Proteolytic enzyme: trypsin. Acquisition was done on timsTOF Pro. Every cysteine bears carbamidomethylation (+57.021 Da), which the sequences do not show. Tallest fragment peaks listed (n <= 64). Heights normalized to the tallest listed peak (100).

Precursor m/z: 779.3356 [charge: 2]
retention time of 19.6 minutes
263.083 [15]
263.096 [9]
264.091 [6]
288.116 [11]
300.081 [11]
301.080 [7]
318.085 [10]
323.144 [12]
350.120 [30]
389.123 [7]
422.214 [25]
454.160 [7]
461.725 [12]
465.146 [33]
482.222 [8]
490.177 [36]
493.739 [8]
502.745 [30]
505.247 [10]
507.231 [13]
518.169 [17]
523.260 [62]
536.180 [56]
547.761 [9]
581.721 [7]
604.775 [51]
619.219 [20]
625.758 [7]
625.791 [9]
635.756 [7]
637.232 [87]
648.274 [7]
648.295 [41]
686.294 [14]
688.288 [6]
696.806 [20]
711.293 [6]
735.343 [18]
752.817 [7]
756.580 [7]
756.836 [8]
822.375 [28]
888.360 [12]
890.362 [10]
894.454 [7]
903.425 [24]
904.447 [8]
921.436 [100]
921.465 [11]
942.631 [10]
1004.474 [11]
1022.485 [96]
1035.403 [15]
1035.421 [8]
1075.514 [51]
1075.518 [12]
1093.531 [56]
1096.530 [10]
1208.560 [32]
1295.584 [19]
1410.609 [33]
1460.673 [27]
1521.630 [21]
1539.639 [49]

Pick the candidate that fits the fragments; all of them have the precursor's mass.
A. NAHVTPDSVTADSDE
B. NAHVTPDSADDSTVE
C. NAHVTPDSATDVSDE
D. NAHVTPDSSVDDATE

Option A. Ion matches (b and y): 19 for A, 7 for B, 13 for C and 7 for D.

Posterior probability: 0.99
Explained peaks:
921.436  b(9)
1022.485  b(10)
637.232  y(6)
523.260  b(5)
536.180  y(5)
1093.531  b(11)
604.775  b(12)++
648.295  b(13)++
465.146  y(4)
1410.609  b(14)
1208.560  b(12)
502.745  b(10)-H2O++
350.120  y(3)
822.375  b(8)
422.214  b(4)
903.425  b(9)-H2O
619.219  y(6)-H2O
696.806  b(14)-H2O++
1295.584  b(13)
735.343  b(7)
518.169  y(5)-H2O
263.083  y(2)
1035.403  y(10)
1075.518  b(11)-H2O
323.144  b(3)
1004.474  b(10)-H2O
288.116  internal-TAD
505.247  b(5)-H2O